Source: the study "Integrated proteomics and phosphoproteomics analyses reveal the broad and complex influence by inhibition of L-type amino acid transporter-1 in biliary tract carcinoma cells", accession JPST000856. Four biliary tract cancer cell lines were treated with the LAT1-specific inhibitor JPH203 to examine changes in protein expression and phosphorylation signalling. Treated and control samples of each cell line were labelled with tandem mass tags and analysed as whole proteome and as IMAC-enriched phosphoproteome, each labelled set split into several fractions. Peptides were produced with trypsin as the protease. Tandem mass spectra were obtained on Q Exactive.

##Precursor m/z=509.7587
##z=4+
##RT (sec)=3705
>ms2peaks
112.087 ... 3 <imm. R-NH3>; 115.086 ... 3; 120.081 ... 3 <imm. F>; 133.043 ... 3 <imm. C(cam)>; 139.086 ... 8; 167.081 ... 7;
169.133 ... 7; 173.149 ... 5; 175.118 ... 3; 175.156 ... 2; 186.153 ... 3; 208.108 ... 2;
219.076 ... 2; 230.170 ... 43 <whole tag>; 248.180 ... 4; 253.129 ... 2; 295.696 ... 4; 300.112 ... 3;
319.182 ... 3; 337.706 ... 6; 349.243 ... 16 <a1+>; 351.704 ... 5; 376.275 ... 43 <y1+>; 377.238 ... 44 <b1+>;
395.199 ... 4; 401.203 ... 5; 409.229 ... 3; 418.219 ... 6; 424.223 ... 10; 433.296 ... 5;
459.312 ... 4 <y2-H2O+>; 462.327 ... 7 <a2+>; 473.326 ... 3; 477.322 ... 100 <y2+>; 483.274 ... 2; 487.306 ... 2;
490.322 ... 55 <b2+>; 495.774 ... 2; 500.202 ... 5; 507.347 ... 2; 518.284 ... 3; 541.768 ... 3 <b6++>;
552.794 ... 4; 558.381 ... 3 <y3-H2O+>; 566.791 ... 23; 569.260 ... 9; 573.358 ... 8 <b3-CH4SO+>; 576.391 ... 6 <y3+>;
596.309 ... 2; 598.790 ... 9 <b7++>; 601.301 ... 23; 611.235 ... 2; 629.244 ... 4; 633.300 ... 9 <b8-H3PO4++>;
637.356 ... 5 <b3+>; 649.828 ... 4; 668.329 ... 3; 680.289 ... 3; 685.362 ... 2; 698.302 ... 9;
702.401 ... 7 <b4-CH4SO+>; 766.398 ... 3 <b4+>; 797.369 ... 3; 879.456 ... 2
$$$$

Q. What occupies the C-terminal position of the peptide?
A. K = lysine.

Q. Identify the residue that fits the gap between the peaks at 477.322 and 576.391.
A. They sit 99.069 apart, and that matches valine (V) (residue mass 99.068).

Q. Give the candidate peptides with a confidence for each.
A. (tmt)-FLM(ox)EC(cam)RNS(ph)PVTK(tmt)
How sure: confident, 99%

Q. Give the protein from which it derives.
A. Eukaryotic translation initiation factor 4E-binding protein 1 (EIF4EBP1, Q13541), residues 58 to 69.

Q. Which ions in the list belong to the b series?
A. b1, b2, b3, b4, b6 and b7.